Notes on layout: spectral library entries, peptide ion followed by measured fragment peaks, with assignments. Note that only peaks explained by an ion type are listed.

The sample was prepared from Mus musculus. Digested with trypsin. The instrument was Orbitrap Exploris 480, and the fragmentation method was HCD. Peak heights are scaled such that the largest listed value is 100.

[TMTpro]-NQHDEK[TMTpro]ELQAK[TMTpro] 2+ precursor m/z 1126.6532
305.216 36 tag ion
419.260 44 b(1)
451.323 69 y(1)
522.360 62 y(2)
547.319 46 b(2)
650.419 45 y(3)
656.383 23 a(3)
684.379 40 b(3)
745.403 19 b(7)++
763.503 37 y(4)
799.406 100 b(4)
853.498 18 y(9)++
865.974 19 b(9)++
892.548 27 y(5)
928.450 43 b(5)
1117.645 21 prec-H2O++
1118.141 49 prec-NH3++
1324.850 27 y(6)
1332.763 17 a(6)
1360.755 42 b(6)
1453.897 40 y(7)
1489.798 70 b(7)
1568.925 25 y(8)
1602.884 39 b(8)
1705.981 24 y(9)
1730.942 49 b(9)
1801.983 23 b(10)
Estimated probability: 0.99